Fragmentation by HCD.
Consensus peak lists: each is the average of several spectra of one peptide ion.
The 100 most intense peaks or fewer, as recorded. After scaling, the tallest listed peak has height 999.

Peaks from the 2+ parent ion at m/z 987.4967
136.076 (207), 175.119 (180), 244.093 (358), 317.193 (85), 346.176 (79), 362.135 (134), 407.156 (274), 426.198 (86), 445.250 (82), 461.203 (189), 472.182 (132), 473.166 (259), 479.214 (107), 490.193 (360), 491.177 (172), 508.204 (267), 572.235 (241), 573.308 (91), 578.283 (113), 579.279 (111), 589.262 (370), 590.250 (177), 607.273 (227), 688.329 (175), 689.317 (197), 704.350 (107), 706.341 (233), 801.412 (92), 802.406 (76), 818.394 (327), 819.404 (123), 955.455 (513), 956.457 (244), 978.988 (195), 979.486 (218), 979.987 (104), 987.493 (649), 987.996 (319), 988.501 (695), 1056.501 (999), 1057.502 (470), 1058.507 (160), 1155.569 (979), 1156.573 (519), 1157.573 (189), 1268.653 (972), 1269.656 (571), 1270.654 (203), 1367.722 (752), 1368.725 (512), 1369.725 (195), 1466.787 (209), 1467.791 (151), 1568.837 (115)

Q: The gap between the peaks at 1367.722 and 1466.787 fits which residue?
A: The distance between the peaks is 99.065, which fits the residue mass of valine (V), 99.068.

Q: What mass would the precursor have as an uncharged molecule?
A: 1972.979 Da, calculated as (m/z − 1.00728) × 2.

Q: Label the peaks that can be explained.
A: y1 175.119, y3 317.193, y4 445.250, y5 573.308, y6 704.350, y7 818.394, y8 955.455, y9 1056.501, y10 1155.569, y10++ 578.283, y11 1268.653, y12 1367.722, y13 1466.787, b2 244.093, b3 407.156, b4 508.204, b5 607.273, b6 706.341, b4-H2O 490.193, b4-NH3 491.177, b5-H2O 589.262, b5-NH3 590.250, b6-H2O 688.329, b6-NH3 689.317, b7-H2O 801.412, b7-NH3 802.406, a5 579.279, prec-NH3++ 978.988, prec++ 987.493, int DYTV 479.214, immonium Y 136.076, y7 isotope 819.404, y8 isotope 956.457, prec-NH3++ isotope 979.486, prec-NH3++ 2nd isotope 979.987, prec++ isotope 987.996, prec++ 2nd isotope 988.501, y9 isotope 1057.502, y9 2nd isotope 1058.507, y10 isotope 1156.573, y10 2nd isotope 1157.573, y11 isotope 1269.656, y11 2nd isotope 1270.654, y12 isotope 1368.725, y12 2nd isotope 1369.725, y13 isotope 1467.791

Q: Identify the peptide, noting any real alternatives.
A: QDYTVVIVTHNMQQAAR (secure, 99%)

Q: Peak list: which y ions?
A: y1, y3, y4, y5, y6, y7, y8, y9, y10, y11, y12 and y13.